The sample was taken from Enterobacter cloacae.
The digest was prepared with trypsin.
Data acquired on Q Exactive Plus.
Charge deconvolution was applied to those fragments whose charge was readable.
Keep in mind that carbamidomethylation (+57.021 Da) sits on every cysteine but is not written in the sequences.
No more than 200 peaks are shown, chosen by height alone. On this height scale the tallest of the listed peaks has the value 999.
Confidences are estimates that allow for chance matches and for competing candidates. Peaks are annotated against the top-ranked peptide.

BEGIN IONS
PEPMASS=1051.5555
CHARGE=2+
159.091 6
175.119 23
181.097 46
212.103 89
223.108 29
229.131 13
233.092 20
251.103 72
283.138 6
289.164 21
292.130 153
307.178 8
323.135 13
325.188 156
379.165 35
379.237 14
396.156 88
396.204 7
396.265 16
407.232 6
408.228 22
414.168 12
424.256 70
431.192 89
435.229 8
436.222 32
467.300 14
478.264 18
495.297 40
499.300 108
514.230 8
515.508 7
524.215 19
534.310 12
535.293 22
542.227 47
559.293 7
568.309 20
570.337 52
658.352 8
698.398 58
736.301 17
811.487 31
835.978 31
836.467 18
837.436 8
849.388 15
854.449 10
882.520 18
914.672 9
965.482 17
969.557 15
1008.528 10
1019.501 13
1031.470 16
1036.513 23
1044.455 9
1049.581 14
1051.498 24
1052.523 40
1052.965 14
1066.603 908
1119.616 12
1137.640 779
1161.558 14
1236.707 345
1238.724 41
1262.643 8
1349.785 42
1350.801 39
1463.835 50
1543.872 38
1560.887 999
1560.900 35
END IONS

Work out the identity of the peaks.
1560.887 is y15, 1066.603 is y10, 1137.640 is y11, 1236.707 is y12, 325.188 is internal PNL, 292.130 is internal YQ, 499.300 is y4, 212.103 is internal PN, 396.156 is b3-H2O, 251.103 is b2, 424.256 is internal PNLV, 698.398 is y6, 570.337 is y5, 1463.835 is y14, 542.227 is b4, 1349.785 is y13, 495.297 is internal PNLVA, 1543.872 is y15-NH3, 379.165 is internal SYQ, 811.487 is y7, 835.978 is y16-H2O++, 223.108 is a2, 175.119 is y1, 1036.513 is b9, 289.164 is y2, 233.092 is b2-H2O, 568.309 is internal PSAIQA, 524.215 is b4-H2O, 882.520 is y8, 836.467 is y16-NH3++, 965.482 is b8, 736.301 is b6-NH3, 969.557 is y9, 849.388 is b7-NH3, 1049.581 is y10-NH3, 414.168 is b3, 514.230 is a4

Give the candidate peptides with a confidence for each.
YSYQPNLVAPSAIQAPINR (99%)

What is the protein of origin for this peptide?
NADPH-dependent 2,4-dienoyl-CoA reductase (fadH, A0A2T4XY75), residues 109 to 127 (shared; other genes: 6).

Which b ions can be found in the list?
b2, b3, b4, b8 and b9.

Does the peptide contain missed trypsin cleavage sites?
No, none.